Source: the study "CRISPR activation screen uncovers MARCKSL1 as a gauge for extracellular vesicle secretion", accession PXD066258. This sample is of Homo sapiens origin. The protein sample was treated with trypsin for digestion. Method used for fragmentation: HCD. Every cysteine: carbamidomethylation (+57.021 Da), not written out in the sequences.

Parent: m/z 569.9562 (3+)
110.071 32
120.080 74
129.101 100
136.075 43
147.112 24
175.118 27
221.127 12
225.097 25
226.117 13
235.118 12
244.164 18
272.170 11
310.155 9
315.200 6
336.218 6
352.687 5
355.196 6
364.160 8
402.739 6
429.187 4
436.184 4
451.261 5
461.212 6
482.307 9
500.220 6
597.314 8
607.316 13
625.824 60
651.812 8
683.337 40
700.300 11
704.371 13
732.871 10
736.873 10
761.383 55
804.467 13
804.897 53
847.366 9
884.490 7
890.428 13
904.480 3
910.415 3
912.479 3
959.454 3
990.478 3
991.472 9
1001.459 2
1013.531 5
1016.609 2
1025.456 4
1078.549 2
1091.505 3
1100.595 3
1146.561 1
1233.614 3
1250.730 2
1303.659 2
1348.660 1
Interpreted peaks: 175.118 = y_1, 336.218 = y_6++, 451.261 = y_8++, 597.314 = y_10++, 625.824 = y_11++, 683.337 = y_12++, 732.871 = y_13++, 761.383 = y_14++, 804.897 = y_15++, 884.490 = y_8-NH3, 1013.531 = y_9-NH3, 1233.614 = y_11-NH3, 226.117 = b_3-H2O, 136.075 = Y immonium
Match: VSGVDGYETEGIRGLR
Confidence in the match: 99%
Other contenders: -
Modified residues: none | Formula: C72H118N22O26 | Calculated monoisotopic mass: 1706.8588 Da | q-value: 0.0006 | Protein: DNA replication licensing factor MCM6 (MCM6, Q14566) | Residues: 270-285 | Taxon: Homo sapiens | Order not fixed by the main ion series: Y7-E8, T9-E10, G11-L15